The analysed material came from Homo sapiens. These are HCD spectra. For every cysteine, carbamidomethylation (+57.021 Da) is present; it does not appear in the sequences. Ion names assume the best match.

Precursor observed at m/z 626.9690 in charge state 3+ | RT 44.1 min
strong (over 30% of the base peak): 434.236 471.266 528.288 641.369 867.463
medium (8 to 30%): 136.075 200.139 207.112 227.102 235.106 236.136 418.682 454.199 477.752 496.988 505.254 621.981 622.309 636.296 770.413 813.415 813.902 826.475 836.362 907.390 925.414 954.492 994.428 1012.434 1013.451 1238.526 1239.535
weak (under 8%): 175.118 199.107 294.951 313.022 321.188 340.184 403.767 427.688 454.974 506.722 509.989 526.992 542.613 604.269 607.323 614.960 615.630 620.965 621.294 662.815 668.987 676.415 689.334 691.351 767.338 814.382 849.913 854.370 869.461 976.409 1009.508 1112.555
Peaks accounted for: 136.075 immonium Y, 175.118 y(1), 199.107 int(PE-CO), 207.112 a(2), 227.102 int(PE), 235.106 b(2), 236.136 y(4)++, 321.188 y(6)++, 340.184 int(PEL), 434.236 y(8)++, 471.266 y(4), 477.752 y(9)++, 528.288 y(5), 620.965 precursor-H2O+++, 621.294 precursor-NH3+++, 622.309 y(12)++, 636.296 b(7), 641.369 y(6), 767.338 b(8), 770.413 y(7), 813.902 y(17)-H2O++, 814.382 y(17)-NH3++, 836.362 b(9)-H2O, 849.913 y(18)-NH3++, 854.370 b(9), 867.463 y(8), 907.390 b(10)-H2O, 925.414 b(10), 954.492 y(9), 994.428 b(11)-H2O, 1012.434 b(11), 1112.555 y(11), 1238.526 b(13), 1239.535 b(13) M+1
Top candidate: YAGSSGLMSASPELGPAQR, firm, 99%
Modifications: none
Elemental formula: C79H127N23O28S
Intensity explained: 77%
Bonds covered: 11 of 18
Protein match: 4'-phosphopantetheine phosphatase (PANK4, Q9NVE7)
Protein's organism: Homo sapiens